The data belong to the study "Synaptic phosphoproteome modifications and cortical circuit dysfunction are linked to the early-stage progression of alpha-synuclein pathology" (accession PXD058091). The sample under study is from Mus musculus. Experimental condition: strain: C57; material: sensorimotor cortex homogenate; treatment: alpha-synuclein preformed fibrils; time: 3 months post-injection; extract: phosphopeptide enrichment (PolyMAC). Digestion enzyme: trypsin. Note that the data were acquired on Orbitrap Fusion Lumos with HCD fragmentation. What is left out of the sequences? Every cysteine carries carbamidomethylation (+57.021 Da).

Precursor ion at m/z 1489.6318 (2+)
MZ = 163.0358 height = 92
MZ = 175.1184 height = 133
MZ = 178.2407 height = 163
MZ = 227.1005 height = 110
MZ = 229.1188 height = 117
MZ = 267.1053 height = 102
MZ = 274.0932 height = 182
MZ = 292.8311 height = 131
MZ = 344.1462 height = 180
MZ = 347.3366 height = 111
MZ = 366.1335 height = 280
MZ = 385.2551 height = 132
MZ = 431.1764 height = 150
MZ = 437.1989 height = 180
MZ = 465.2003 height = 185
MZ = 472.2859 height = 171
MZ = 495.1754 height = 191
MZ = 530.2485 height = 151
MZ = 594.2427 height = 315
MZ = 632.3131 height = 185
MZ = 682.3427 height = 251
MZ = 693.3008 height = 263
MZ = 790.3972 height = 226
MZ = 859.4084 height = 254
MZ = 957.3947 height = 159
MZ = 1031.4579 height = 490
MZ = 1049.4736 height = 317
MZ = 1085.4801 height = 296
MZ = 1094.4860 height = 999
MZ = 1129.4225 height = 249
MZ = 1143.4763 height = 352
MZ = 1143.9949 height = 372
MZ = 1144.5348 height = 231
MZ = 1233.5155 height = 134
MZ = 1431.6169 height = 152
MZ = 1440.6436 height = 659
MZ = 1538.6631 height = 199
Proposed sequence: YSDVEVPASVTGHSFASDGDS[Phospho]GTCSPLR
Probability: 75%
Alternative assignments: YSDVEVPASVTGHSFASDGDSGT[Phospho]CSPLR (10%); something else (15%)
The fragments leave the site open.
Protein match: Alpha-adducin (Add1, Q9QYC0)
Species: Mus musculus
Assignments under the best match:
1094.4860 → y22-H3PO4++
1440.6436 → precursor-H3PO4++
1031.4579 → y10-H3PO4
1143.4763 → y22++
594.2427 → b5
366.1335 → b3
693.3008 → b6
859.4084 → y8-H3PO4
1129.4225 → y10
790.3972 → y7
1538.6631 → y15-H3PO4
465.2003 → b4
632.3131 → y5
344.1462 → int. DVE
437.1989 → a4
472.2859 → y4
957.3947 → y8
431.1764 → int. SDVE
1233.5155 → y12-H3PO4
175.1184 → y1
385.2551 → y3
229.1188 → int. VE